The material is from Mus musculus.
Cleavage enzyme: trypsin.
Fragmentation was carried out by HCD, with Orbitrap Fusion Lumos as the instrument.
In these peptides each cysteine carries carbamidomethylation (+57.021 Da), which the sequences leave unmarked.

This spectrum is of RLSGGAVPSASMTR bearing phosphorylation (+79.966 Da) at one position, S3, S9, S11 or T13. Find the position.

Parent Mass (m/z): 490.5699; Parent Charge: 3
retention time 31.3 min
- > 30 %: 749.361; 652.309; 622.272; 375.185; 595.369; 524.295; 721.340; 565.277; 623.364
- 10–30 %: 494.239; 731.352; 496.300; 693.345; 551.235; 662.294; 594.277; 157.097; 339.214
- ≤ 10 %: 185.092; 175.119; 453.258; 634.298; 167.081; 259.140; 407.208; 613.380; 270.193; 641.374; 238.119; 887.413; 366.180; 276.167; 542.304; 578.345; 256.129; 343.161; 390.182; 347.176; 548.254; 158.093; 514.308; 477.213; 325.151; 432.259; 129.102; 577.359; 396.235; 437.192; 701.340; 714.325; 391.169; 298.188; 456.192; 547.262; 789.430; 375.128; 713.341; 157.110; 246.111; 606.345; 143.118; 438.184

It sits on S3: RLS[+79.9663]GGAVPSASMTR. Localization to S3 is in line with b6 at 622.272, y6 at 652.309 and y7 at 749.361; localization to S9 is not. The evidence from b6 at 622.272, y6 at 652.309 and y7 at 749.361 fits S3 and not S11. The ions b6 at 622.272, y6 at 652.309 and y7 at 749.361 fit S3 and not T13.

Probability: 99%
Marked peaks:
175.119,y1
276.167,y2
407.208,y3
494.239,y4
565.277,y5
652.309,y6
749.361,y7
375.185,y7^2
270.193,b2
437.192,b3
551.235,b5
622.272,b6
721.340,b7
157.110,y1-H2O
158.093,y1-NH3
259.140,y2-NH3
390.182,y3-NH3
477.213,y4-NH3
547.262,y5-H2O
548.254,y5-NH3
634.298,y6-H2O
731.352,y7-H2O
366.180,y7-H2O^2
339.214,b3-H3PO4
396.235,b4-H3PO4
453.258,b5-H3PO4
524.295,b6-H3PO4
623.364,b7-H3PO4
887.413,b9-H2O
594.277,a6
693.345,a7
157.097,int(PS-CO)
167.081,int(PS-H2O)
185.092,int(PS)
238.119,int(PSA-H2O)
256.129,int(PSA)
343.161,int(PSAS)